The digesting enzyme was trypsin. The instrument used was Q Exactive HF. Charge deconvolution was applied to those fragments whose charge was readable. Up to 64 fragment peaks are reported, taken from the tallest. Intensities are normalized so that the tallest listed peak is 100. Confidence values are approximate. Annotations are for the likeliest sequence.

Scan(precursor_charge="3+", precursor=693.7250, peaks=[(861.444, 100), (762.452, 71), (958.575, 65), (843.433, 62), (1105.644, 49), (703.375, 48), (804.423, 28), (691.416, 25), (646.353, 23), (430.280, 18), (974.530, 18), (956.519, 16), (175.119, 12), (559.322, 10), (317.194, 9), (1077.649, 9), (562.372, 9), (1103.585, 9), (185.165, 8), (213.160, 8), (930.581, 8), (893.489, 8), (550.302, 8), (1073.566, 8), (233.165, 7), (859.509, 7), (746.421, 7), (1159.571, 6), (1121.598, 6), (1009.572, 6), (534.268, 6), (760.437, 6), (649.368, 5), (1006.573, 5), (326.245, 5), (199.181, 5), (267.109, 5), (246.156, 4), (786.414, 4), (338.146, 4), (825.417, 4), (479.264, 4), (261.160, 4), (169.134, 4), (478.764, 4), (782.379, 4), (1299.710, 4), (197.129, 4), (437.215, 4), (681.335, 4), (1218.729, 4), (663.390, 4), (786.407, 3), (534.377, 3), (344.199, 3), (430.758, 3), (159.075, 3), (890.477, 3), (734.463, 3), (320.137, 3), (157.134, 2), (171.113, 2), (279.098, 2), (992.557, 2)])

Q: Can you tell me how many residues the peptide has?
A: Length: 20 residues.

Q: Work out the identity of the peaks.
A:
159.08,int(GT)
169.13,int(PV-CO)
171.11,int(LG)
175.12,y1+
185.17,a2+
197.13,int(PV)
213.16,b2+
233.17,int(FL-CO)
246.16,y2+
261.16,int(FL)
267.11,int(HE)
317.19,y3+
320.14,int(HEA-H2O)
326.25,b3+
338.15,int(HEA)
344.20,int(PVF)
430.28,y4+
437.22,int(VHEA)
478.76,y10-H2O++
479.26,int(IVHE)
534.38,a5+
559.32,y5+
562.37,b5+
646.35,y6+
691.42,b6+
703.38,y7+
734.46,a7+
762.45,b7+
786.41,y8-H2O+
804.42,y8+
843.43,y9-H2O+
859.51,b8+
861.44,y9+
930.58,a9+
956.52,y10-H2O+
958.58,b9+
974.53,y10+
1077.65,a10+
1103.59,y11-H2O+
1105.64,b10+
1121.60,y11+
1218.73,b11+
1299.71,y13-H2O+

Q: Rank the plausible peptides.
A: LVIVHEAPVFLGTGSEIAAR 0.99

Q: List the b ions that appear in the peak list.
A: b2, b3, b5, b6, b7, b8, b9, b10 and b11.